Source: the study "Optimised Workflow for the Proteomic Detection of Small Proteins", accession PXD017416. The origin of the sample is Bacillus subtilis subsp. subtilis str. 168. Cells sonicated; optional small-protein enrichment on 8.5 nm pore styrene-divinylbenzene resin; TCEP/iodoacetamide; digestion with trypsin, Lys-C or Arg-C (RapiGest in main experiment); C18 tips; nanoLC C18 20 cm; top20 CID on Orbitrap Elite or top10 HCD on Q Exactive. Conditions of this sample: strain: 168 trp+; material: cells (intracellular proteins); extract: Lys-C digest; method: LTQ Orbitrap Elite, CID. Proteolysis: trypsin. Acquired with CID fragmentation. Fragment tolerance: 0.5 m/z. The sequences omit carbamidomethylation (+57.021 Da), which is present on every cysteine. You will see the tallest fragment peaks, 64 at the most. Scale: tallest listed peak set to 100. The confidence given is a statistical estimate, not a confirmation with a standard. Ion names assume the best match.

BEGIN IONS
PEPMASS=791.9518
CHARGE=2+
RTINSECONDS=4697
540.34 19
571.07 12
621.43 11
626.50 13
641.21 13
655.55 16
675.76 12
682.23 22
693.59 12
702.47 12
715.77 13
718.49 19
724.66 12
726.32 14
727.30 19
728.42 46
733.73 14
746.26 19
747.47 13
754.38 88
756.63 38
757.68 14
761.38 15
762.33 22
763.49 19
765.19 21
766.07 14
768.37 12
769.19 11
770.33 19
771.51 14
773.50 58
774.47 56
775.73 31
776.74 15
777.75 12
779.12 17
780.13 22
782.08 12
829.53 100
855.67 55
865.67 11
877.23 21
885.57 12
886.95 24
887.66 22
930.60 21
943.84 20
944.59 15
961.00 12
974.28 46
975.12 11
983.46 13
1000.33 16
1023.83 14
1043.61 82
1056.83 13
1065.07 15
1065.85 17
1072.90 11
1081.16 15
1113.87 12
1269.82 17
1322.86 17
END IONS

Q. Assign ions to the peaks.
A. 540.34 -> b5+, 728.42 -> y7+, 754.38 -> b7+, 829.53 -> y8+, 855.67 -> b8+, 1043.61 -> y10+, 1269.82 -> y12+, 1322.86 -> b13+

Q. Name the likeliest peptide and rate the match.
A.
- DVVLLDVTPLSLGIE	high

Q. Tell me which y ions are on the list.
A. y7, y8, y10 and y12.

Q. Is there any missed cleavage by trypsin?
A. None present.

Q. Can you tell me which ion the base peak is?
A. Identity of m/z 829.53: y8+ - the last 8 residues (TPLSLGIE), charge 1+.